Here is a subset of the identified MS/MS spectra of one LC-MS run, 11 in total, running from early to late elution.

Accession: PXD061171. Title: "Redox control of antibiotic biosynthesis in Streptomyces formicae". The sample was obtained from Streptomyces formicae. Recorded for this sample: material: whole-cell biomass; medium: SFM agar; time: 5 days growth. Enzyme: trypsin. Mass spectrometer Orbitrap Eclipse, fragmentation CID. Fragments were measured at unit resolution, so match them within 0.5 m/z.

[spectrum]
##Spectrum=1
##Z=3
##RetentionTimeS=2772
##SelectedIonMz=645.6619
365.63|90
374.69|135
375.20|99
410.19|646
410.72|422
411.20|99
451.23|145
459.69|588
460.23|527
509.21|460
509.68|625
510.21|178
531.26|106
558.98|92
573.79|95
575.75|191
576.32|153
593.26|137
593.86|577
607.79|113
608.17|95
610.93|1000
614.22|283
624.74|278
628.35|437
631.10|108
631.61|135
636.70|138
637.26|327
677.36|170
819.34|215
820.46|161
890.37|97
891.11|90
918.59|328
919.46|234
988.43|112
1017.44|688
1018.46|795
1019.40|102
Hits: {"[TMTpro]-DGATVAVPNDTTNEAR": 0.90}
Chemical formula: C73[13C]7H132N22[15N]2O31 | Matched intensity: 20%
Explained peaks: 1017.44 [y9], 509.68 [y9^2], 918.59 [b7], 919.46 [b7 M+1], 819.34 [b6], 375.20 [y3], 558.98 [y10^2]

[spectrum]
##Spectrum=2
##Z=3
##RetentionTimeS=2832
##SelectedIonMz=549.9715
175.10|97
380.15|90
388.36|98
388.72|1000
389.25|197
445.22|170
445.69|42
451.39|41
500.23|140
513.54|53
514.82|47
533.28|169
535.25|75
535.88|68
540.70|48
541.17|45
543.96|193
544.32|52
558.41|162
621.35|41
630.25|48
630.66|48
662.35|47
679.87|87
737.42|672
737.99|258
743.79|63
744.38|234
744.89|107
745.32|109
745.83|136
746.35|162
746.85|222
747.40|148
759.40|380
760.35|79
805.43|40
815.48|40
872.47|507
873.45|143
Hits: {"[TMTpro]-RVTDLPEGSVDR": 0.99}
Chemical formula: C63[13C]7H119N19[15N]2O24 | Matched intensity: 65%
Explained peaks: 388.72 [b4^2], 737.42 [b11^2], 872.47 [y8], 759.40 [y7], 389.25 [y3], 543.96 [prec-H2O^3], 445.22 [b5^2], 533.28 [y5], 558.41 [b7^2], 873.45 [y8 M+1], 175.10 [y1], 380.15 [y7^2], 679.87 [b10^2], 760.35 [y7 M+1], 535.88 [y10-H2O^2], 630.25 [b9^2], 662.35 [y6], 621.35 [b9-H2O^2]

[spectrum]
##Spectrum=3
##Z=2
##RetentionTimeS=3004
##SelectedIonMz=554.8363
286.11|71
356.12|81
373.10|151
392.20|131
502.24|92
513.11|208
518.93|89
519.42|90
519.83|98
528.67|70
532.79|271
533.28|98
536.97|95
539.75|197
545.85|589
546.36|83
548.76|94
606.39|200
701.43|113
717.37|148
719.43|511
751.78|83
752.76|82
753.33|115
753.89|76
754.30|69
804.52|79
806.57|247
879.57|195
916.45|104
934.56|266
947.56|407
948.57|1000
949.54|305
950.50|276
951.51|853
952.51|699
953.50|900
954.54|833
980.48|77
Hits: {"[TMTpro]-SLTISQR": 0.99}
Chemical formula: C41[13C]7H86N12[15N]2O15 | Matched intensity: 25%
Explained peaks: 545.85 [prec-H2O^2], 719.43 [b4], 934.56 [b6], 806.57 [b5], 606.39 [b3], 373.10 [y3-NH3], 717.37 [y6], 392.20 [b1], 701.43 [b4-H2O], 916.45 [b6-H2O], 286.11 [y2-NH3]

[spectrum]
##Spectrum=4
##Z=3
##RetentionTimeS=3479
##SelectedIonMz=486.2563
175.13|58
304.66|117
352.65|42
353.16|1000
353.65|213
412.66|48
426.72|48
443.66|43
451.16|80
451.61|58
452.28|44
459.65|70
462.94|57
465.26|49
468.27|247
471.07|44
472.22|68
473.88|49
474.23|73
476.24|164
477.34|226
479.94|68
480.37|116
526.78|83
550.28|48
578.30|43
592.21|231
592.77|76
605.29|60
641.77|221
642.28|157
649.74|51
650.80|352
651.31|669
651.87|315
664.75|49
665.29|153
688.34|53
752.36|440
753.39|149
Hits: {"[TMTpro]-REDFEAMVR": 0.99}
Chemical formula: C56[13C]7H102N16[15N]2O19S | Matched intensity: 43%
Explained peaks: 353.16 [b3^2], 752.36 [y6], 592.21 [b7^2], 641.77 [b8^2], 476.24 [y4], 753.39 [y6 M+1], 480.37 [prec-H2O^3], 526.78 [b6^2], 605.29 [y5], 175.13 [y1], 688.34 [b3-NH3], 426.72 [b4^2]

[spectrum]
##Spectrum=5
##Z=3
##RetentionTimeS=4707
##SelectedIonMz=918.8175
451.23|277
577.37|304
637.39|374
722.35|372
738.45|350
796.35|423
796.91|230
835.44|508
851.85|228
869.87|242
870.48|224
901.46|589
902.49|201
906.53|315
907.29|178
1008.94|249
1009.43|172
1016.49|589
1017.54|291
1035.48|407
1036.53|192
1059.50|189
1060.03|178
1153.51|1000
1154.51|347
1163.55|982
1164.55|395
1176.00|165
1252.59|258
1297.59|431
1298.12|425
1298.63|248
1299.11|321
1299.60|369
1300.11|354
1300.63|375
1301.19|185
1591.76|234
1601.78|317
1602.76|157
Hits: {"[TMTpro]-VC[Carbamidomethyl]SAIAEQPELVHDYTWK[TMTpro]": 0.99}
Chemical formula: C112[13C]14H194N26[15N]4O36S | Matched intensity: 71%
Explained peaks: 1153.51 [y6], 1163.55 [b8], 901.46 [y4], 1016.49 [y5], 835.44 [b5], 796.35 [y10^2], 1035.48 [b7], 1164.55 [b8 M+1], 637.39 [y2], 722.35 [b4], 738.45 [y3], 1154.51 [y6 M+1], 1601.78 [b12], 906.53 [b6], 577.37 [y6^2], 451.23 [y1], 1252.59 [y7], 1008.94 [b15^2], 869.87 [b13^2], 1591.76 [y10], 851.85 [y11-NH3^2 or y11-H2O^2], 902.49 [y4 M+1], 1036.53 [b7 M+1], 1059.50 [b16^2], 1176.00 [y17^2], 1602.76 [b12 M+1]

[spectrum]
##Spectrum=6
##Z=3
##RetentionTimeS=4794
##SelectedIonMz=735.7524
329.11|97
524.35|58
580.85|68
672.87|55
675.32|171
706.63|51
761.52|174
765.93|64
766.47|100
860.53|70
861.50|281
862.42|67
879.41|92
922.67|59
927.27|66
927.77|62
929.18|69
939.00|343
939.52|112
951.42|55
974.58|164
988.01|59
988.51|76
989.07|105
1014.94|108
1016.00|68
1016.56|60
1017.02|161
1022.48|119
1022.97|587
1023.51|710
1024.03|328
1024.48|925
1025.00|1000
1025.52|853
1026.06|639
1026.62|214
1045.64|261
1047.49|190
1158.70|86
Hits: {"[TMTpro]-GSPEWWIANVK[TMTpro]PGR": 0.99}
Chemical formula: C90[13C]14H159N23[15N]4O25 | Matched intensity: 27%
Explained peaks: 939.00 [b11^2], 861.50 [b5], 1045.64 [y7], 1047.49 [b6], 761.52 [y4], 675.32 [b4], 974.58 [y6], 329.11 [y3], 879.41 [y12^2], 1158.70 [y8], 860.53 [y5], 580.85 [b7^2], 862.42 [b5 M+1], 765.93 [y10^2], 1016.56 [b13^2], 988.01 [b12^2], 922.67 [y13^2], 524.35 [b6^2], 672.87 [y9^2]

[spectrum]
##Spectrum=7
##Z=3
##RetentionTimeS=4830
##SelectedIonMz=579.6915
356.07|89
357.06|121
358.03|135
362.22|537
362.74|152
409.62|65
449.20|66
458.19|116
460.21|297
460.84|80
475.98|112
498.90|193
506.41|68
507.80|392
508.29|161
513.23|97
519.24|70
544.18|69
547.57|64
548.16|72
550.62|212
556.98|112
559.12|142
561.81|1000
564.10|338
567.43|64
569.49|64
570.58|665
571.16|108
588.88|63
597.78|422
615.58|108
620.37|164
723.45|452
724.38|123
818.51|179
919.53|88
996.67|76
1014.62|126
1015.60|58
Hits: {"[TMTpro]-LTTPTPVPLGAPIR": 0.90}
Chemical formula: C74[13C]7H138N18[15N]2O21 | Matched intensity: 39%
Explained peaks: 362.22 [y7^2], 723.45 [y7], 507.80 [b7^2], 460.21 [y9^2], 498.90 [b7-H2O^2], 818.51 [b5], 620.37 [b3], 1014.62 [b7], 724.38 [y7 M+1], 513.23 [y5], 919.53 [y9], 996.67 [b7-H2O], 519.24 [b2], 547.57 [b8-H2O^2], 1015.60 [b7 M+1]

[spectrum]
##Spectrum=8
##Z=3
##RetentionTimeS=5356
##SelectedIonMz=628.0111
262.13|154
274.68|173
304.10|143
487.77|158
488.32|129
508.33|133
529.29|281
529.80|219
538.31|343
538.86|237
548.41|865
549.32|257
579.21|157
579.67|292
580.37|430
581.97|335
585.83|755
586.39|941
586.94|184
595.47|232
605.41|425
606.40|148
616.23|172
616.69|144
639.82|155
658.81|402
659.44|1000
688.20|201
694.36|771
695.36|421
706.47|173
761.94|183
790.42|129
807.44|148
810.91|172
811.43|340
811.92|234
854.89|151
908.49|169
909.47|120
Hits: {"[TMTpro]-AELQDITLGEFVSR": 0.90}
Chemical formula: C77[13C]7H137N19[15N]2O27 | Matched intensity: 33%
Explained peaks: 694.36 [y6], 585.83 [b8-H2O^2], 695.36 [y6 M+1], 538.31 [b7^2], 811.43 [b12^2], 529.29 [b7-H2O^2], 688.20 [b10^2], 908.49 [y8], 262.13 [y2], 854.89 [b13^2], 807.44 [y7], 508.33 [y4], 909.47 [y8 M+1]

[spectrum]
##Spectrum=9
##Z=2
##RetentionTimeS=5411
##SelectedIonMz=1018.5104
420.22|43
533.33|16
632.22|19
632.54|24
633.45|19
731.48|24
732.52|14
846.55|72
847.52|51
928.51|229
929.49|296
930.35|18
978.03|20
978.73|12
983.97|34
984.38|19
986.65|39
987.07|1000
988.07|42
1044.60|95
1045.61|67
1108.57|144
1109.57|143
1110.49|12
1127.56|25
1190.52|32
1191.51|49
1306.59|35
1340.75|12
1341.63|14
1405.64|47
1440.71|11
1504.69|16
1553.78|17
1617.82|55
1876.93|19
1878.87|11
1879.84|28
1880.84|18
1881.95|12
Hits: {"[TMTpro]-DLVVDM[Oxidation]DPFFQAYR": 0.90}
Chemical formula: C87[13C]7H139N19[15N]2O27S | Matched intensity: 21%
Explained peaks: 928.51 [y7], 1108.57 [b7], 846.55 [b5], 420.22 [b1], 1190.52 [y9], 632.54 [b3], 731.48 [b4], 533.33 [b2], 732.52 [b4 M+1]

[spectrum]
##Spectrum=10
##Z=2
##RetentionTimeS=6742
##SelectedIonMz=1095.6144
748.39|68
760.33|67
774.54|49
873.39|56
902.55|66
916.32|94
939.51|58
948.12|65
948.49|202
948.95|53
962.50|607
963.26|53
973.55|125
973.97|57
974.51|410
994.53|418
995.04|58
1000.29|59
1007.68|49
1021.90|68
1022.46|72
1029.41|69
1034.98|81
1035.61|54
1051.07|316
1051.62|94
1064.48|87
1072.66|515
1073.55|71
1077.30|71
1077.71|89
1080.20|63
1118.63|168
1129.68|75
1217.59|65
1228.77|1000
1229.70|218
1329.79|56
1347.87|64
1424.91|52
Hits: {"[TMTpro]-VASVIQAVGVTLDSEDVLA": 0.90}
Chemical formula: C90[13C]7H165N21[15N]2O33 | Matched intensity: 53%
Explained peaks: 1228.77 [b10], 962.50 [y9], 1072.66 [b8], 1229.70 [b10 M+1], 1118.63 [y11], 973.55 [b7], 1129.68 [b9], 1073.55 [b8 M+1], 748.39 [y7], 902.55 [b6], 1217.59 [y12], 1329.79 [b11], 1424.91 [b12-H2O], 774.54 [b5]

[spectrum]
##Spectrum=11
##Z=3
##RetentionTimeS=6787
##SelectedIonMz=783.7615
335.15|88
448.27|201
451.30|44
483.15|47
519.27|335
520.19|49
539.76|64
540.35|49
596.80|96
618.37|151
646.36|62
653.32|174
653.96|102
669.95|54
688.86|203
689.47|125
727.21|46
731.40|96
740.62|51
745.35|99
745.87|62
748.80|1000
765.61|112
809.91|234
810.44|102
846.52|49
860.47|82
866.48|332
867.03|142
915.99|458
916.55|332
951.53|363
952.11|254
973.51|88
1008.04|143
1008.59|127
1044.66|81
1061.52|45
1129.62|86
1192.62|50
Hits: {"[TMTpro]-DTDTEVLNLALELVALC[Carbamidomethyl]R": 0.99}
Chemical formula: C95[13C]7H174N24[15N]2O34S | Matched intensity: 55%
Explained peaks: 915.99 [b14^2], 951.53 [b15^2], 519.27 [y4], 866.48 [b13^2 or b5], 809.91 [b12^2], 688.86 [b10^2], 448.27 [y3], 653.32 [b9^2], 618.37 [y5], 1008.04 [b16^2], 745.35 [b11^2], 596.80 [b8^2], 731.40 [y6], 973.51 [y8], 335.15 [y2], 860.47 [y7], 1044.66 [y9], 539.76 [b7^2], 1192.62 [b8], 520.19 [y4 M+1], 1061.52 [b7-NH3]